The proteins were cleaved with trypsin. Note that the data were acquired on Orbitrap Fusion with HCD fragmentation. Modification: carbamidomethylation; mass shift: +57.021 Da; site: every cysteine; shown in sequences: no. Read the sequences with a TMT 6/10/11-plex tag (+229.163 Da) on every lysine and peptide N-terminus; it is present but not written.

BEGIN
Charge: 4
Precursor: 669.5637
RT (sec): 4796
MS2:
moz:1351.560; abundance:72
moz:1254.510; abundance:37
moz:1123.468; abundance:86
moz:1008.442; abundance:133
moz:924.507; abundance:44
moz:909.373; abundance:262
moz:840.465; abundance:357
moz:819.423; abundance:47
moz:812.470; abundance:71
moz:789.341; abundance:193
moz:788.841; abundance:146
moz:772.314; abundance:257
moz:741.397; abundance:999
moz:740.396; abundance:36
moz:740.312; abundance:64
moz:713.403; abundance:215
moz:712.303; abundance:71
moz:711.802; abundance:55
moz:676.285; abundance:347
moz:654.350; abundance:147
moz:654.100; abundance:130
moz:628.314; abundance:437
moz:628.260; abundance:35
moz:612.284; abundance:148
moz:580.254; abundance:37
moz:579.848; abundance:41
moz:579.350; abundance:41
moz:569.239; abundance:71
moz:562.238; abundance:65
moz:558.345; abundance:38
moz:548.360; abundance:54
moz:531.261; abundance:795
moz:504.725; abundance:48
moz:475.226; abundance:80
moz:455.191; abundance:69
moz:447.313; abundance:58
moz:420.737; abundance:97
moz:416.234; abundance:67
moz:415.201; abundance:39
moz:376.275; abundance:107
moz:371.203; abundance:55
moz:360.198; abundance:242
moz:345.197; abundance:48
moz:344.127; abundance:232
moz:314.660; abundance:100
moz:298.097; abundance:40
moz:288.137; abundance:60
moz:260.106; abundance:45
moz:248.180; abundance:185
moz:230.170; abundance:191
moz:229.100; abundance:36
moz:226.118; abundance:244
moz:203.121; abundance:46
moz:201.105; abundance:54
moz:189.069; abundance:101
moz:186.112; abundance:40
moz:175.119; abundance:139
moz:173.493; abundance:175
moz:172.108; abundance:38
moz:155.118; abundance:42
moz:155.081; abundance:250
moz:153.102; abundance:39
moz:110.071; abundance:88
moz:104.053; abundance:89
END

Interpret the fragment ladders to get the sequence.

Precursor: m/z 669.5637; charge: 4+; neutral mass: 2674.226 Da.

From the C-terminus, the y series, with water plus one proton (19.018) as its origin:
y1 175.119: +156.101 = R
y3 360.198: +185.079 = a gap (could be A + N, or G + Q, in either order)
y4 475.226: +115.028 = D
y5 612.284: +137.058 = H
y6 772.314: +160.030 = C(+57.02)
y7 909.373: +137.059 = H
y8 1008.442: +99.069 = V
y9 1123.468: +115.026 = D
y10 1254.510: +131.042 = M
y11 1351.560: +97.050 = P
Remainder from the last y ion to MH+: 1323.67 = residues not identified by this step

b series | from N-terminus | start H+ (1.007):
b1 345.197: +344.190 = D with the terminal +229.16
b2 416.234: +71.037 = A
b3 531.261: +115.027 = D
b4 628.314: +97.053 = P
b5 741.397: +113.083 = L/I
b6 840.465: +99.068 = V

Between the cleavages of b 840.465 and y 1351.560, by the precursor mass: 484.22 = residues not identified by this step

That gives DADPLV[gap 484.22]PMDVHCHD[gap 185.079]R; these steps do not settle the rest. Leu and Ile weigh the same, so both are written L.

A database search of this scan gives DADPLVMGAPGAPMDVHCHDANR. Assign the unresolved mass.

The gap of 484.22 is MGAPGA, calculated 484.210.
The gap of 185.079 is AN, calculated 185.080.
Peptide mass: 2674.225 Da (calculated).

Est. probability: 99%
Fragment ions:
175.119  y1
360.198  y3
475.226  y4
612.284  y5
772.314  y6
909.373  y7
455.191  y7++
1008.442  y8
504.725  y8++
1123.468  y9
562.238  y9++
1254.510  y10
1351.560  y11
676.285  y11++
711.802  y12++
740.312  y13++
788.841  y14++
345.197  b1
416.234  b2
531.261  b3
628.314  b4
741.397  b5
840.465  b6
713.403  a5
812.470  a6
155.081  PG internal
189.069  MG internal
201.105  PM-CO internal
226.118  GAP internal
229.100  PM internal
260.106  MGA internal
288.137  VMG internal
298.097  HC internal
344.127  PMD internal
569.239  PGAPMD internal
580.254  PMDVH internal
104.053  M immonium
110.071  H immonium
230.170  whole tag
712.303  y12++ M+1
789.341  y14++ M+1